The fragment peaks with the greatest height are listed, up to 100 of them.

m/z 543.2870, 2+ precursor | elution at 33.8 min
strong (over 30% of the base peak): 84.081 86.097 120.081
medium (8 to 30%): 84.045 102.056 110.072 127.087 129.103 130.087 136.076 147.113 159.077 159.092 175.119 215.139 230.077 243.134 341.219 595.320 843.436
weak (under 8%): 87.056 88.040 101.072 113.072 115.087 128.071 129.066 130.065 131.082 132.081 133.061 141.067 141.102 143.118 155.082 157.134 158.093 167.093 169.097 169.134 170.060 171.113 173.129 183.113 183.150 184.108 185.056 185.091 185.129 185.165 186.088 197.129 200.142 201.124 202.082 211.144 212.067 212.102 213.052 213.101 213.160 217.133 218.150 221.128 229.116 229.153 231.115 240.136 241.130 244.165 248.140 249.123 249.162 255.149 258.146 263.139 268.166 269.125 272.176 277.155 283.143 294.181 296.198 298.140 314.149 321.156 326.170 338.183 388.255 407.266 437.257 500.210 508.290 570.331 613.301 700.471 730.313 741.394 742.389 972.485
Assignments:
mz,ion
84.045,imm(E-H2O)
86.097,imm(L/I)
102.056,imm(E)
120.081,imm(F)
136.076,imm(Y)
158.093,y1-NH3
175.119,y1
215.139,a2
240.136,int. SAV-H2O
243.134,b2
258.146,int. SAV
321.156,y2-NH3
326.170,b3-H2O
338.183,y2
437.257,y3
508.290,y4
595.320,y5
742.389,y6
843.436,y7
972.485,y8
Ranked matches: {"LETFSAVYR": 0.99}
Elemental formula: C50H76N12O15
Calculated mass: 1084.5553 Da
Precursor mass error: +3.8 ppm
Share of listed intensity explained: 41%
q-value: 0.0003
Order taken from the database: none

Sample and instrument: Proteolytic enzyme: trypsin. Fragmentation = HCD.